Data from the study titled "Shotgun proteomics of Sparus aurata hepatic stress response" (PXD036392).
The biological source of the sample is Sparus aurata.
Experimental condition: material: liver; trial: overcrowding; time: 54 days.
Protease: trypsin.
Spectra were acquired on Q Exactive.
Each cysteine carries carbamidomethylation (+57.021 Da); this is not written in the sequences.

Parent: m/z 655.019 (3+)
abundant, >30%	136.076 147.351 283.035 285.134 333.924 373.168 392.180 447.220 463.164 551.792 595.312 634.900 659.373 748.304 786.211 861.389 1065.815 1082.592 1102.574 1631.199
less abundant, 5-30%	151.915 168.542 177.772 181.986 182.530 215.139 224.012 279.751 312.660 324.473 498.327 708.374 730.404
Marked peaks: Imm-Y = 136.076; b3 = 392.180; y10 2+ = 551.792; y11 2+ = 595.312; y10 = 1102.574
Interpretation: LYDILGVSPSASENELKK
Posterior probability: 0.60
Lower-ranked matches: another sequence or form, 0.40
Observed mass: 1962.035 Da